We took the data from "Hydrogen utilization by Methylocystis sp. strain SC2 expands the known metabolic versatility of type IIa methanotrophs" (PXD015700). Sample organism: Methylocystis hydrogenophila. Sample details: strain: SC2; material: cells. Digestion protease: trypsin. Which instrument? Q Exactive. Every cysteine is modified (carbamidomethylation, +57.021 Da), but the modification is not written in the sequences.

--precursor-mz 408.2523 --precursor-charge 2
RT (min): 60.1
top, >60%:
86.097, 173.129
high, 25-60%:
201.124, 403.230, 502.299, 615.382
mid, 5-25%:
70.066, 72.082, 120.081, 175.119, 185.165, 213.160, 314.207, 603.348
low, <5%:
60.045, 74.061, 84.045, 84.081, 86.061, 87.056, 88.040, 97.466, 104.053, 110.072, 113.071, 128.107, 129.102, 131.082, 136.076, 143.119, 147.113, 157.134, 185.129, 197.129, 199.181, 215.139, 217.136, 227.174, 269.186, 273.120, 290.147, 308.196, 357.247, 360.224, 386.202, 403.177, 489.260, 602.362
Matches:
1) ISLVDIR: 65%
2) ISLVIDR: 5%
3) something else: 30%
Neutral mass: 814.490 Da
Fragment annotation for the leading candidate: 175.119 is y1, 403.230 is y3, 502.299 is y4, 615.382 is y5, 308.196 is y5^2, 201.124 is b2, 314.207 is b3, 386.202 is y3-17, 173.129 is a2, 185.165 is internal LV-28, 213.160 is internal LV, 60.045 is imm. S, 72.082 is imm. V, 86.097 is imm. L/I, 88.040 is imm. D